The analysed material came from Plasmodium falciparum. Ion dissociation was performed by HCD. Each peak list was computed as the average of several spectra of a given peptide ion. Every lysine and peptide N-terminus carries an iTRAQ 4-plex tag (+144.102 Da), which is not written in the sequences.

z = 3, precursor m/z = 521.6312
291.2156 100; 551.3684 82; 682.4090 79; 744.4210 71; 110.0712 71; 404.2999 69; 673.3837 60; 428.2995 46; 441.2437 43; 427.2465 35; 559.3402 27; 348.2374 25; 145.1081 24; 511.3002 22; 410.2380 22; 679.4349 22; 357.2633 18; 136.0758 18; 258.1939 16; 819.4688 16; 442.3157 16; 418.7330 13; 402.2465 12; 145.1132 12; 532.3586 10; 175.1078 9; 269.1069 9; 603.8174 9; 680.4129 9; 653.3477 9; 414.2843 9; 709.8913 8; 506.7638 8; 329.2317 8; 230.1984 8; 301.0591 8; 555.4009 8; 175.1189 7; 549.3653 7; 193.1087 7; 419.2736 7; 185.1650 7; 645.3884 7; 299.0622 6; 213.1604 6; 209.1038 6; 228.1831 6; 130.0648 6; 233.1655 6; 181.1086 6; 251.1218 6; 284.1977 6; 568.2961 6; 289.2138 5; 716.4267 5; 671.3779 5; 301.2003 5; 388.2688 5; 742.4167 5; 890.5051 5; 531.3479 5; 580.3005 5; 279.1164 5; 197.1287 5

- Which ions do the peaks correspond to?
  - 110.0712: immonium H
- 145.1081: cleaved tag
- 181.1086: internal AH-CO
- 209.1038: internal AH
- 230.1984: a1
- 251.1218: internal MF-CO
- 258.1939: b1
- 269.1069: internal HM
- 279.1164: internal MF
- 291.2156: y1
- 357.2633: b2
- 404.2999: y2
- 410.2380: y5++
- 428.2995: b3
- 441.2437: b7++
- 506.7638: b8++
- 531.3479: a4
- 551.3684: y3
- 559.3402: b4
- 568.2961: y8++
- 580.3005: b9++
- 603.8174: y9++
- 645.3884: a5
- 653.3477: y10++
- 673.3837: b5
- 682.4090: y4
- 716.4267: a6
- 744.4210: b6
- 819.4688: y5
- 890.5051: y6

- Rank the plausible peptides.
  #1 IVAMNAHMFLK | 99%

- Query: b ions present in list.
  b1, b2, b3, b4, b5, b6, b7, b8 and b9.